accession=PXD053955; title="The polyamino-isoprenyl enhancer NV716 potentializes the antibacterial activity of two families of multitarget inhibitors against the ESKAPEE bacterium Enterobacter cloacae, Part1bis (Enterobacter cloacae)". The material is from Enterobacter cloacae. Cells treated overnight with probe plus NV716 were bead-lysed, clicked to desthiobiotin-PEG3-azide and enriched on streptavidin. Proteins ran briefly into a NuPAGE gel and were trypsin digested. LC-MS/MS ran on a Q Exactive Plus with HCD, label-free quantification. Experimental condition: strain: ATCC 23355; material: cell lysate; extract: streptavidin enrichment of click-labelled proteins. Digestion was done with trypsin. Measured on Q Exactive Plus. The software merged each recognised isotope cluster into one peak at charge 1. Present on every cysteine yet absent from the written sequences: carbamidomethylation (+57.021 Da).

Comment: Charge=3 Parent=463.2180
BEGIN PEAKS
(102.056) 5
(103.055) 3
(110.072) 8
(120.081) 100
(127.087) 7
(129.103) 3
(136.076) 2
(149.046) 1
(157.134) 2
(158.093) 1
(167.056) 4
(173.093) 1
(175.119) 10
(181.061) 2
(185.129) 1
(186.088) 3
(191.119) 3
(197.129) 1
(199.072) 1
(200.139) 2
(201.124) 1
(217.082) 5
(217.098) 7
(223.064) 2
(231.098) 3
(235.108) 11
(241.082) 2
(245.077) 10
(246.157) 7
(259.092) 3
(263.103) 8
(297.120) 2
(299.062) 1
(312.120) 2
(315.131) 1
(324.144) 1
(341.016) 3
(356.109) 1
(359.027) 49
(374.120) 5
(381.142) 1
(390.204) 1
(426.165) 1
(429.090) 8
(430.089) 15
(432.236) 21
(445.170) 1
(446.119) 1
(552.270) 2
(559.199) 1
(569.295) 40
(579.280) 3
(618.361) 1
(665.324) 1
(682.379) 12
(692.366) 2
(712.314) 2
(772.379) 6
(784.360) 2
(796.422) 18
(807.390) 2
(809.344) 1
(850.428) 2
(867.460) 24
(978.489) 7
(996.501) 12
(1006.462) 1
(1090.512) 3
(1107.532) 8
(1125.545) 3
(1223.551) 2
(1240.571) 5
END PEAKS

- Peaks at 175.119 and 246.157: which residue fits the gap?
  The interval measures 71.038 and matches alanine (A), residue mass 71.037.

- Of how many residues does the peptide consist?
  Residue count: 11.

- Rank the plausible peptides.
  FDEEANIHWAR
Estimated confidence: 99%

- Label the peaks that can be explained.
  102.056: imm. E
110.072: imm. H
120.081: imm. F
158.093: y(1)-NH3
175.119: y(1)
186.088: internal AN
217.082: internal DE-CO
231.098: internal EE-CO
235.108: a(2)
241.082: internal EE-H2O
245.077: internal DE
246.157: y(2)
259.092: internal EE
263.103: b(2)
297.120: internal EAN-H2O
315.131: internal EAN
324.144: internal HW
356.109: internal DEE-H2O
374.120: internal DEE
390.204: y(6)-NH3++
432.236: y(3)
552.270: y(4)-NH3
569.295: y(4)
682.379: y(5)
796.422: y(6)
850.428: y(7)-NH3
867.460: y(7)
978.489: y(8)-H2O
996.501: y(8)
1107.532: y(9)-H2O
1125.545: y(9)
1223.551: y(10)-NH3
1240.571: y(10)